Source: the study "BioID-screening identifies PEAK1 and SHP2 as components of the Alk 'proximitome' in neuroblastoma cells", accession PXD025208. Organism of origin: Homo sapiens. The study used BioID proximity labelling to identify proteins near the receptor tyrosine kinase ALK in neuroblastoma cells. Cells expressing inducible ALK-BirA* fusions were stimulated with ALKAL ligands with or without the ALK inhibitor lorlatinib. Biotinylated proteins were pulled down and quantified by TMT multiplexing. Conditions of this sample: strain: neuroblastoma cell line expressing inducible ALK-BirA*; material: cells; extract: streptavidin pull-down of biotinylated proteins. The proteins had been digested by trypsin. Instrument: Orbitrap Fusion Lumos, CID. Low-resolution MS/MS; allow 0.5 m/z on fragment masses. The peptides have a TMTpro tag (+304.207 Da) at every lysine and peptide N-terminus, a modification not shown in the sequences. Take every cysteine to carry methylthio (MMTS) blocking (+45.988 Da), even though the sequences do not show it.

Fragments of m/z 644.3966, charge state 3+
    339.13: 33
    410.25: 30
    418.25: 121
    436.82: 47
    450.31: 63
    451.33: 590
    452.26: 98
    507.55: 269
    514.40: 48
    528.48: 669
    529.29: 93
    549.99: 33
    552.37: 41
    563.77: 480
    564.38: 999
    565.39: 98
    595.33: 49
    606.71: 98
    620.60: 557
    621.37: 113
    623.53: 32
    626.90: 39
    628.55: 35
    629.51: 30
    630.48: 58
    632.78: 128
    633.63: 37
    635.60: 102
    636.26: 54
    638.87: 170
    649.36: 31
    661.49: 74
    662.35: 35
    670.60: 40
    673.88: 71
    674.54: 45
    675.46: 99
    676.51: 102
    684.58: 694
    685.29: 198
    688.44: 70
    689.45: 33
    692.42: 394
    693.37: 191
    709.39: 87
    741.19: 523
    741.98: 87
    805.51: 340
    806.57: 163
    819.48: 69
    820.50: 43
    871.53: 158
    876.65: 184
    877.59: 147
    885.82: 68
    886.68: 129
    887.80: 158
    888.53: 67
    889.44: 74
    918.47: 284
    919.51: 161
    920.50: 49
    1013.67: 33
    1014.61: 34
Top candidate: VLGNMVHAIQIK
Reliability: 99%
Modified residues: only the fixed ones
Elemental formula: C75[13C]14H153N19[15N]4O21S
Calculated monoisotopic mass: 1930.1683 Da
Error: -0.2 ppm
Intensity explained: 69%
Cleavages seen: 8 of 11
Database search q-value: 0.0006
Observed mass: 1930.168 Da
Annotation: {"451.33": "y1", "452.26": "y1 13C", "507.55": "y6++", "528.48": "b7++", "563.77": "b8++", "564.38": "y2", "565.39": "y2 13C", "620.60": "b9++", "675.46": "b10-H2O++ or y3-NH3", "684.58": "b10++", "688.44": "b4", "689.45": "b4 13C", "692.42": "y3", "693.37": "y3 13C", "741.19": "b11++", "805.51": "y4", "806.57": "y4 13C", "819.48": "b5", "820.50": "b5 13C", "876.65": "y5", "918.47": "b6", "919.51": "b6 13C", "1013.67": "y6"}